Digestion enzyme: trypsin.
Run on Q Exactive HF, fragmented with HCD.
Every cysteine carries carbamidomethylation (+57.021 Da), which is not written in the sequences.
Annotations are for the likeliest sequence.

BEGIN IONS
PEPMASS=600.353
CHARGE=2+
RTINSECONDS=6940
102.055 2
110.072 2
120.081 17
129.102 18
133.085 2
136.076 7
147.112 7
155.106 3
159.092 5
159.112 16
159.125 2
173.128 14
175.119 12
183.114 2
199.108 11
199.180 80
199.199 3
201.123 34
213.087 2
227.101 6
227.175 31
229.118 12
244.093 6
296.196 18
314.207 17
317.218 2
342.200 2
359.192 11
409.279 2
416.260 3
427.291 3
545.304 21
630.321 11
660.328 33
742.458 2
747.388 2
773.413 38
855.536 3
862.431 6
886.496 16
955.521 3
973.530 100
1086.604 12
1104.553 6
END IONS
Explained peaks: 175.119 y1 | 416.260 y3 | 545.304 y4 | 660.328 y5 | 773.413 y6 | 886.496 y7 | 973.530 y8 | 1086.604 y9 | 227.175 b2 | 314.207 b3 | 427.291 b4 | 955.521 y8-18 | 296.196 b3-18 | 409.279 b4-18 | 199.180 a2 | 173.128 internal LS-28 | 183.114 internal LS-18 | 201.123 internal LS | 229.118 internal LD | 342.200 internal LLD | 102.055 imm E
Peptide call: ILSLLDEQLR
Match probability: 99%
Next best: none
Modified residues: none | Theoretical neutral mass: 1198.6921 Da | Bonds covered: 8 of 9 | Neutral mass: 1198.691 Da | Order taken from the database: Q8-L9